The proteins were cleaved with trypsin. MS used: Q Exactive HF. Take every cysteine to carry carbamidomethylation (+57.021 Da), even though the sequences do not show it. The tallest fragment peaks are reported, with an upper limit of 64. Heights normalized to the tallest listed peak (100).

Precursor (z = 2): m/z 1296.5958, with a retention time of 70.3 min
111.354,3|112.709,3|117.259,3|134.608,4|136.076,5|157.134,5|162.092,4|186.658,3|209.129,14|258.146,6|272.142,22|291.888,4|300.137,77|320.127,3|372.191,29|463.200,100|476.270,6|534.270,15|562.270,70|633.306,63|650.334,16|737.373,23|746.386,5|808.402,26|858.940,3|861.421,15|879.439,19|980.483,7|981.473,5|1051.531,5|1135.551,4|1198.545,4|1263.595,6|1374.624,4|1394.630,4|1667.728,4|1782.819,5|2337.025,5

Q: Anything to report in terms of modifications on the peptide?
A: Yes. What should be reported: an acetaldehyde adduct on the N-terminus and oxidation on M12.

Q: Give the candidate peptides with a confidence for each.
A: {"[+26.0157]-LCYVALDFEQEM[+15.9949]ATAASSSSLEK": "very likely"}

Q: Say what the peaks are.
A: 136.076 imm. Y, 258.146 y2-H2O, 272.142 a2, 300.137 b2, 320.127 internal M[+15.9949]AT, 463.200 b3, 476.270 y4, 534.270 a4, 562.270 b4, 633.306 b5, 650.334 y6, 737.373 y7, 746.386 b6, 808.402 y8, 861.421 b7, 879.439 y9, 980.483 y10, 1051.531 y11, 1394.630 b11

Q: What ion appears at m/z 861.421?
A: m/z 861.421 is identified as b7, representing the first 7 residues (LCYVALD), charge 1+.